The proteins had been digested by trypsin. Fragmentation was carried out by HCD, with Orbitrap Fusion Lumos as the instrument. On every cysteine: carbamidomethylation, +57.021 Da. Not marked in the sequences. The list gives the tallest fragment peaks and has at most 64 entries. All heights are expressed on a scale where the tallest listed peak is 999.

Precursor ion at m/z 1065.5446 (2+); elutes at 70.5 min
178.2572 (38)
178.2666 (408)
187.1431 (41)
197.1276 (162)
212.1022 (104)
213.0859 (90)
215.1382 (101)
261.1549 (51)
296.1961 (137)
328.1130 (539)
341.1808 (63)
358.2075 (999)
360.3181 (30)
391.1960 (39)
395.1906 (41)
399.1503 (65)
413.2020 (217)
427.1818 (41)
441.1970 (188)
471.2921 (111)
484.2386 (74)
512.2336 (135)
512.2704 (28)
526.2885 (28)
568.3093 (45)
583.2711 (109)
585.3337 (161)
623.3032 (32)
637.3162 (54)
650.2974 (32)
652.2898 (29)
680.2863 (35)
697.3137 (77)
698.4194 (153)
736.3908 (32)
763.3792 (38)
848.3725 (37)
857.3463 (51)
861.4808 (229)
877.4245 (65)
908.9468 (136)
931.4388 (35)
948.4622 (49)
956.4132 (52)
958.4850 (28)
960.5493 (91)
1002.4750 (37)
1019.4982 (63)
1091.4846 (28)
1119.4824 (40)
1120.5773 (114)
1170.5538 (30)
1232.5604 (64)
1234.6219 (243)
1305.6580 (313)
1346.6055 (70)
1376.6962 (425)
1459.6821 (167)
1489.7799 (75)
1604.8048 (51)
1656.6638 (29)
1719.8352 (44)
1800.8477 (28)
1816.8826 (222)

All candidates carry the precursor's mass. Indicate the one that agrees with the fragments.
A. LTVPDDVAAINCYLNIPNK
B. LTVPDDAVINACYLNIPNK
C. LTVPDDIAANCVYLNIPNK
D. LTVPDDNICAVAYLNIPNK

Answer: C
Matching the b and y ions to the spectrum gives 14 for A, 14 for B, 20 for C and 14 for D.

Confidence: 99%
Interpreted peaks: 261.1549 [y2+ +NK], 358.2075 [y3+ +P], 471.2921 [y4+ +I], 585.3337 [y5+ +N], 698.4194 [y6+ +L], 861.4808 [y7+ +Y], 960.5493 [y8+ +V], 1120.5773 [y9+ +C], 1234.6219 [y10+ +N], 1305.6580 [y11+ +A], 1376.6962 [y12+ +A], 1489.7799 [y13+ +I], 1604.8048 [y14+ +D], 1719.8352 [y15+ +D], 1816.8826 [y16+ +P], 908.9468 [y16++], 958.4850 [y17++ +V], 215.1382 [b2+ +LT], 526.2885 [b5+ +VPD], 1170.5538 [b11+], 341.1808 [y3-NH3+], 568.3093 [y5-NH3+], 197.1276 [b2-H2O+], 296.1961 [b3-H2O+], 623.3032 [b6-H2O+], 736.3908 [b7-H2O+], 187.1431 [a2+], 212.1022 [internal-PN], 213.0859 [internal-PD], 328.1130 [internal-PDD], 391.1960 [internal-YLN], 413.2020 [internal-TVPD], 427.1818 [internal-VPDD], 441.1970 [internal-PDDI], 512.2336 [internal-PDDIA], 583.2711 [internal-PDDIAA]